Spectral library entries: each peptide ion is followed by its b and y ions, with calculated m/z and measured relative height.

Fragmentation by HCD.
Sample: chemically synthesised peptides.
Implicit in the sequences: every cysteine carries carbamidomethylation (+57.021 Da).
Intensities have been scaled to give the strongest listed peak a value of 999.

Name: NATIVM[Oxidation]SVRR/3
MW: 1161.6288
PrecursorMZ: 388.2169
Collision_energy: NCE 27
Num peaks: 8
175.119 322 y1
186.087 145 b2
332.682 169 y5^2+
382.216 742 y6^2+
438.758 569 y7^2+
489.282 999 y8^2+
494.766 45 b9^2+
524.800 281 y9^2+

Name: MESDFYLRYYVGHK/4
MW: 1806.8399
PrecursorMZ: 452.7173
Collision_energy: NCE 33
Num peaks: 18
147.113 553 y1
261.090 475 b2
284.172 197 y2
341.193 416 y3
348.122 59 b3
440.262 270 y4
461.748 269 y7^2+
463.149 263 b4
518.290 999 y8^2+
521.737 36 b8^2+
599.822 864 y9^2+
610.218 54 b5
673.356 455 y10^2+
730.870 223 y11^2+
766.388 102 y6
774.386 104 y12^2+
922.489 40 y7
1035.573 30 y8

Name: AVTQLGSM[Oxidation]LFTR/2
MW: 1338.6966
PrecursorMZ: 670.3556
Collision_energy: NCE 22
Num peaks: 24
171.113 136 b2
175.119 54 y1
272.160 80 b3
276.167 146 y2
400.219 167 b4
423.235 106 y3
470.750 14 y8^2+
513.303 332 b5
534.779 122 y9^2+
536.319 75 y4
570.325 48 b6
585.303 734 y10^2+
634.837 21 y11^2+
657.357 18 b7
683.354 53 y5
770.387 146 y6
804.392 28 b8
827.408 999 y7
917.476 46 b9
940.492 390 y8
1064.544 45 b10
1068.551 93 y9
1165.592 23 b11
1169.598 110 y10

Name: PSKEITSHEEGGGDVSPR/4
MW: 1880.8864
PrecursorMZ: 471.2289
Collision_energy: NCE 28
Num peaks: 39
136.589 32 y2^2+
157.097 13 b3^2+
175.119 82 y1
180.106 66 y3^2+
185.092 19 b2
229.640 58 y4^2+
272.172 375 y2
287.153 11 y5^2+
313.187 26 b3
337.170 6 b9^3+
359.204 871 y3
380.184 25 b10^3+
399.191 28 b11^3+
418.198 37 b12^3+
437.205 30 b13^3+
437.207 30 y9^2+
440.730 22 b8^2+
442.230 31 b4
458.272 197 y4
475.548 152 b14^3+
505.251 36 b9^2+
537.581 41 b16^3+
555.314 29 b5
569.772 65 b10^2+
573.299 47 y5
595.618 8 y17^3+
598.283 50 b11^2+
626.794 94 b12^2+
630.321 16 y6
655.305 203 b13^2+
664.297 35 y13^2+
712.818 999 b14^2+
743.393 7 b7
744.363 21 y8
762.352 72 b15^2+
880.452 11 b8
1009.495 7 b9
1138.537 6 b10
1327.587 8 y13

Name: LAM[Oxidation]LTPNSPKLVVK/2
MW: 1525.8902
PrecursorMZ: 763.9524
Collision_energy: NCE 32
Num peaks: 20
147.113 109 y1
185.128 101 b2
246.181 102 y2
332.164 432 b3
345.250 48 y3
445.248 68 b4
458.334 38 y4
491.308 81 y9^2+
541.832 70 y10^2+
546.296 117 b5
671.892 89 y12^2+
683.481 136 y6
707.410 40 y13^2+
770.513 60 y7
844.423 17 b8
884.556 44 y8
981.609 999 y9
1082.657 295 y10
1195.741 144 y11
1281.724 28 b12

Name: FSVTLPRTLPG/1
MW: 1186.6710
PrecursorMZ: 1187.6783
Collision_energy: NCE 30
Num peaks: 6
435.224 362 b4
548.308 346 b5
640.378 999 y6
801.462 603 b7
902.509 371 b8
1015.594 321 b9

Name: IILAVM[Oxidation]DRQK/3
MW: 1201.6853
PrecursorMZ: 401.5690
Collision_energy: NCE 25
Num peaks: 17
147.113 28 y1
216.140 3 y3^2+
227.175 160 b2
275.171 4 y2
340.259 5 b3
347.171 22 y5^2+
396.705 163 y6^2+
411.297 1 b4
431.272 62 y3
432.224 253 y7^2+
488.766 999 y8^2+
545.308 233 y9^2+
546.299 78 y4
693.335 84 y5
792.403 70 y6
863.440 62 y7
976.524 5 y8

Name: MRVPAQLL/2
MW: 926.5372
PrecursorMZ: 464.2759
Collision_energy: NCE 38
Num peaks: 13
132.102 219 y1
242.639 125 b4^2+
245.186 149 y2
278.157 78 b5^2+
288.149 206 b2
342.187 27 b6^2+
387.217 370 b3
398.729 3 b7^2+
484.270 16 b4
555.307 723 b5
640.403 11 y6
683.366 999 b6
796.450 52 b7

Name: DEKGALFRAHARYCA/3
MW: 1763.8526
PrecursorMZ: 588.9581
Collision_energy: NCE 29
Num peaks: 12
245.077 51 b2
250.086 9 y2
430.193 12 b4
501.230 15 b5
563.294 20 b10^2+
576.280 58 y9^2+
632.822 86 y10^2+
668.341 108 y11^2+
696.851 999 y12^2+
760.899 244 y13^2+
825.420 19 y14^2+
848.383 13 y7

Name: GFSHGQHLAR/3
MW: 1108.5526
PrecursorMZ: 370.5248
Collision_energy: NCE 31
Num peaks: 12
175.119 429 y1
205.097 133 b2
246.156 390 y2
248.653 203 y4^2+
341.193 181 y6^2+
359.240 494 y3
409.723 626 y7^2+
453.239 382 y8^2+
496.299 286 y4
614.268 23 b6
624.358 142 y5
681.379 999 y6

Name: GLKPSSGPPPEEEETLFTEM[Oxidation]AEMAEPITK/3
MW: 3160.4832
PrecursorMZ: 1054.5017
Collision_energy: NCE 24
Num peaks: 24
147.113 124 y1
248.160 234 y2
299.208 72 b3
458.297 999 y4
568.770 83 y10^2+
587.340 302 y5
658.377 209 y6
683.815 83 y12^2+
757.349 140 y13^2+
768.365 229 b15^2+
789.417 272 y7
824.907 220 b16^2+
898.441 96 b17^2+
918.460 385 y8
989.497 251 y9
1013.486 103 b19^2+
1087.004 131 b20^2+
1136.533 387 y10
1265.575 194 y11
1288.083 114 b24^2+
1352.604 154 b25^2+
1366.623 333 y12
1434.675 124 b14
1513.691 331 y13

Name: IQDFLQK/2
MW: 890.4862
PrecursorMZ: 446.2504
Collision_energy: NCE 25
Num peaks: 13
147.113 78 y1
242.150 316 b2
268.166 3 y4^2+
275.171 96 y2
357.177 51 b3
388.255 66 y3
389.708 87 y6^2+
504.245 66 b4
535.324 125 y4
617.329 16 b5
650.351 999 y5
745.388 7 b6
778.409 663 y6

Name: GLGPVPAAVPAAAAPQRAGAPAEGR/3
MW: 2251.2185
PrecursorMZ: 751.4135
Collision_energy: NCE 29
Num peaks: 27
171.113 13 b2
175.119 9 y1
228.134 16 b3
232.140 36 y2
325.187 28 b4
424.255 124 b5
521.308 5 b6
529.273 4 y5
555.294 7 y11^2+
590.813 7 y12^2+
592.345 22 b7
626.331 8 y13^2+
657.331 4 y7
661.850 8 y14^2+
663.382 11 b8
697.368 9 y15^2+
728.369 5 y8
745.895 399 y16^2+
762.451 12 b9
795.429 70 y17^2+
830.948 91 y18^2+
866.466 65 y19^2+
914.992 999 y20^2+
964.527 27 y21^2+
1013.053 16 y22^2+
1041.564 15 y23^2+
1490.782 3 y16

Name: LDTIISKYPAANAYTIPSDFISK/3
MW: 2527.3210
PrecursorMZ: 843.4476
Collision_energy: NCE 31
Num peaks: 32
147.113 34 y1
229.118 137 b2
234.145 68 y2
330.166 223 b3
347.229 46 y3
397.208 53 y7^2+
443.250 143 b4
494.297 61 y4
556.334 64 b5
587.329 24 b11^2+
609.324 48 y5
643.366 20 b6
644.351 39 b12^2+
679.869 106 b13^2+
696.356 39 y6
761.401 22 b14^2+
771.461 15 b7
793.409 999 y7
797.909 16 y15^2+
811.925 24 b15^2+
906.493 196 y8
934.524 84 b8
1007.541 267 y9
1043.546 35 y19^2+
1102.614 38 b10
1170.604 161 y10
1173.651 59 b11
1241.641 38 y11
1287.694 19 b12
1355.684 29 y12
1358.731 34 b13
1594.811 28 y15